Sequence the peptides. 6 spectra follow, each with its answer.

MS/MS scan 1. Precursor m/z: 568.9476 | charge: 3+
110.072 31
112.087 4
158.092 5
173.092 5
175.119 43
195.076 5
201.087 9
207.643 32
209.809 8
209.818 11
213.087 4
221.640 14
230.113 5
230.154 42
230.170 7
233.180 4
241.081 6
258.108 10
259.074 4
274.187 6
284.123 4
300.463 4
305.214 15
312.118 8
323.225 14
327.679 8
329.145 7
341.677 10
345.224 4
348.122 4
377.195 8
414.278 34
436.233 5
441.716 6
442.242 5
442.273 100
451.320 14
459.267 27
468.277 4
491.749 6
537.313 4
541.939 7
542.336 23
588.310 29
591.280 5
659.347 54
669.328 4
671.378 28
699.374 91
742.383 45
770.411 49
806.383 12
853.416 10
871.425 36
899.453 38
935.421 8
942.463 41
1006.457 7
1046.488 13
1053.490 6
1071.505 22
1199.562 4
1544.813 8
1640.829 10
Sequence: [+304.2071]-HQEAEM[+15.9949]AQ[+0.9840]NAVR
Match probability: 0.99
Competing matches: none
Identified fragments: immonium H at 110.072, immonium R-17 at 112.087, y1-17 at 158.092, internal EA-28 at 173.092, y1 at 175.119, internal EA at 201.087, b1(2+) at 221.640, internal QE-28 at 230.113, internal QE at 258.108, y2 at 274.187, whole tag at 305.214, internal QEA at 329.145, b3-17(2+) at 341.677, y3 at 345.224, internal AEM[+15.9949] at 348.122, b4-17(2+) at 377.195, a1 at 414.278, b5-17(2+) at 441.716, y4-17 at 442.242, b1 at 442.273, y4 at 459.267, a2 at 542.336, y5 at 588.310, y6 at 659.347, a3 at 671.378, b3 at 699.374, y7-64 at 742.383, b4 at 770.411, y7 at 806.383, y8-64 at 871.425, b5 at 899.453, y8 at 935.421, y9-64 at 942.463, y9 at 1006.457, b6 at 1046.488, y10-64 at 1071.505, y11-64 at 1199.562

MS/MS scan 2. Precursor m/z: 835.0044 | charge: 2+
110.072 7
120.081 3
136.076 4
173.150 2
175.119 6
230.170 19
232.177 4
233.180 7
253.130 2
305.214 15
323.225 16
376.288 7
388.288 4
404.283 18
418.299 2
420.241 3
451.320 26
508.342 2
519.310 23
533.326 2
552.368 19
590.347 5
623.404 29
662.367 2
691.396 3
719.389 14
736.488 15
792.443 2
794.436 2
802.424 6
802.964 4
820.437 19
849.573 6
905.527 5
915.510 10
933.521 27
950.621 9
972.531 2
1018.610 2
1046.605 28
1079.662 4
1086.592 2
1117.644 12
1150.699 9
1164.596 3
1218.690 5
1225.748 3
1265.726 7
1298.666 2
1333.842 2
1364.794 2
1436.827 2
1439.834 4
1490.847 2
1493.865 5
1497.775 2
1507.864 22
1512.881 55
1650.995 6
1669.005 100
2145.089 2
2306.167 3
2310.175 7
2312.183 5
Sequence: [+304.2071]-VN[+0.9840]AETLIATK[+304.2071]
Match probability: 0.99
Competing matches: none
Identified fragments: whole tag at 305.214, a1 at 376.288, b1 at 404.283, y1 at 451.320, b2 at 519.310, y2 at 552.368, b3 at 590.347, y3 at 623.404, a4 at 691.396, b4 at 719.389, y4 at 736.488, a5 at 792.443, b5-18 at 802.424, b5 at 820.437, y5 at 849.573, a6 at 905.527, b6-18 at 915.510, b6 at 933.521, y6 at 950.621, a7 at 1018.610, b7 at 1046.605, y7 at 1079.662, b8 at 1117.644, y8 at 1150.699, b9 at 1218.690, y9 at 1265.726, prec at 1669.005

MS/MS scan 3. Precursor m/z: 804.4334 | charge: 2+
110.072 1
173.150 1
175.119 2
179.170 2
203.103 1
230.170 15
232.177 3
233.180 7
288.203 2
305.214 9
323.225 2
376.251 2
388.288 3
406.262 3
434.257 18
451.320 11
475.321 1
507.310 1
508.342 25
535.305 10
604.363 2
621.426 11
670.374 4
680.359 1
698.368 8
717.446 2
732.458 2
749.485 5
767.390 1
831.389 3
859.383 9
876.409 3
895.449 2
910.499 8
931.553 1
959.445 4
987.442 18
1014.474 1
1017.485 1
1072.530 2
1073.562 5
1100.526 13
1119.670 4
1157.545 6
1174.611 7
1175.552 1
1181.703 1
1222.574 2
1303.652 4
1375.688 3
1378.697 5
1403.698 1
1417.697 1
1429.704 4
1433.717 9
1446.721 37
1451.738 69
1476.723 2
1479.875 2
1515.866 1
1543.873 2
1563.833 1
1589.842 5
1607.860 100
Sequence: [+304.2071]-ETYC[+57.0215]Q[+0.9840]LGK[+304.2071]
Match probability: 0.99
Competing matches: none
Identified fragments: whole tag at 305.214, a1 at 406.262, b1 at 434.257, y1 at 451.320, a2 at 507.310, y2 at 508.342, b2 at 535.305, y3 at 621.426, a3 at 670.374, b3-18 at 680.359, b3 at 698.368, y4-18 at 732.458, y5 at 910.499, a5 at 959.445, b5 at 987.442, a6 at 1072.530, y6 at 1073.562, b6 at 1100.526, b7 at 1157.545, y7 at 1174.611, prec at 1607.860

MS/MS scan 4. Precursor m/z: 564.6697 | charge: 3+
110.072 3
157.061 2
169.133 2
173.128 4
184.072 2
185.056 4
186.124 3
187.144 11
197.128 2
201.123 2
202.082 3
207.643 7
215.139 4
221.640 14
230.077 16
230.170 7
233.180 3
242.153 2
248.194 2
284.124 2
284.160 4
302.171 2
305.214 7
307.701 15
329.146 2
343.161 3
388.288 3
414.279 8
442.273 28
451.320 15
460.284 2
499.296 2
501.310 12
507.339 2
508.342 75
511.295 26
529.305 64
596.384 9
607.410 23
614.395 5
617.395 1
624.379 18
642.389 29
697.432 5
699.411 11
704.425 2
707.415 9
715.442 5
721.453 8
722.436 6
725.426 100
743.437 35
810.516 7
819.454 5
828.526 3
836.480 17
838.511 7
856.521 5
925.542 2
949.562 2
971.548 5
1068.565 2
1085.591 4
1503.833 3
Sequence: [+304.2071]-HSLTIN[+0.9840]NVGK[+304.2071]
Match probability: 0.95
Competing matches: none
Identified fragments: immonium H at 110.072, internal SL-28 at 173.128, internal LT-28 at 187.144, internal LT-18 at 197.128, internal SL at 201.123, internal N[+0.9840]N-28 at 202.082, internal LT at 215.139, b1(2+) at 221.640, internal N[+0.9840]N at 230.077, internal SLT-18 at 284.160, internal SLT at 302.171, whole tag at 305.214, internal N[+0.9840]NV at 329.146, internal IN[+0.9840]N at 343.161, a1 at 414.279, b1 at 442.273, y1 at 451.320, a2 at 501.310, y2 at 508.342, b2-18 at 511.295, b2 at 529.305, y3 at 607.410, a3 at 614.395, b3-18 at 624.379, b3 at 642.389, y4-17 at 704.425, a4 at 715.442, y4 at 721.453, b4-18 at 725.426, b4 at 743.437, y5-17 at 819.454, a5 at 828.526, y5 at 836.480, b5-18 at 838.511, b5 at 856.521, y6 at 949.562, b6 at 971.548, b7-17 at 1068.565, b7 at 1085.591

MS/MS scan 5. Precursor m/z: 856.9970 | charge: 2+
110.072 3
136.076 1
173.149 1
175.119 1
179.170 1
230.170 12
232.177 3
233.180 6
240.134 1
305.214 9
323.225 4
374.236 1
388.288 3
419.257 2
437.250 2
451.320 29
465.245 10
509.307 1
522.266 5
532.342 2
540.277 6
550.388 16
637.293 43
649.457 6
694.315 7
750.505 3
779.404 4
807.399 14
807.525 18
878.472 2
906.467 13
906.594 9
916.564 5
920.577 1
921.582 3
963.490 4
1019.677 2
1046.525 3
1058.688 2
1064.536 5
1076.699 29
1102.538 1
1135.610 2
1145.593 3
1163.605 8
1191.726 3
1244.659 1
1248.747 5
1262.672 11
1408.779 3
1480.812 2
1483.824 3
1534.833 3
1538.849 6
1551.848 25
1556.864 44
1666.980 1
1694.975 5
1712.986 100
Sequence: [+304.2071]-C[+57.0215]GN[+0.9840]GIVGTVVK[+304.2071]
Match probability: 0.99
Competing matches: none
Identified fragments: whole tag at 305.214, a1 at 437.250, y1 at 451.320, b1 at 465.245, b2 at 522.266, y2 at 550.388, b3 at 637.293, y3 at 649.457, b4 at 694.315, y4 at 750.505, a5 at 779.404, b5 at 807.399, y5 at 807.525, a6 at 878.472, b6 at 906.467, y6 at 906.594, b7 at 963.490, y7 at 1019.677, b8-18 at 1046.525, y8-18 at 1058.688, b8 at 1064.536, y8 at 1076.699, a9 at 1135.610, b9-18 at 1145.593, b9 at 1163.605, y9 at 1191.726, b10-18 at 1244.659, y10 at 1248.747, b10 at 1262.672, prec at 1712.986

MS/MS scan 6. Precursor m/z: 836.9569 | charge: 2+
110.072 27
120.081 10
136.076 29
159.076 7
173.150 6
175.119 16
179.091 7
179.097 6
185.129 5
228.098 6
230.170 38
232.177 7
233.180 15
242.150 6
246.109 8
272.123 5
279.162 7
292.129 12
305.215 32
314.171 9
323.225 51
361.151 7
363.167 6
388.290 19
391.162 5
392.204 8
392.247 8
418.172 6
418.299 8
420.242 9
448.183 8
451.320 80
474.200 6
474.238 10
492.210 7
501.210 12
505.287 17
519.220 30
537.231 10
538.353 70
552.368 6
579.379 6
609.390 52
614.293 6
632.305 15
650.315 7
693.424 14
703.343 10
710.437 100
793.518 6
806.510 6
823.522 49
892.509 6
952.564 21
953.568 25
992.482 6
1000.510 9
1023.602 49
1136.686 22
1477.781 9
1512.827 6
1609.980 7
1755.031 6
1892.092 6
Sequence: TGSYGALAEITASK[+304.2071]
Match probability: 0.99
Competing matches: none
Identified fragments: immonium Y at 136.076, b2 at 159.076, internal AL at 185.129, b3-18 at 228.098, internal GAL at 242.150, b3 at 246.109, internal YGA at 292.129, whole tag at 305.215, internal LAE at 314.171, b4-18 at 391.162, b5-18 at 448.183, y1 at 451.320, b6-18 at 519.220, b6 at 537.231, y2 at 538.353, y3 at 609.390, b7-18 at 632.305, b7 at 650.315, b8-18 at 703.343, y4 at 710.437, y5 at 823.522, y6 at 952.564, y6 iso1 at 953.568, y7 at 1023.602, y8 at 1136.686

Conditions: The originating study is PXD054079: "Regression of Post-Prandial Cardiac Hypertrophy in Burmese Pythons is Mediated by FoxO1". Source species: Python bivittatus. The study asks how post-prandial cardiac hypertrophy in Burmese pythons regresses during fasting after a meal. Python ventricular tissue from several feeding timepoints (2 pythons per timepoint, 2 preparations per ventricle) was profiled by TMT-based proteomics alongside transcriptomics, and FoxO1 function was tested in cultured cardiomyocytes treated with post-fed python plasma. Protease: trypsin. These spectra were measured on Q Exactive HF-X. The peak lists were processed by MaxQuant, which moves fragments of known charge to their 1+ m/z.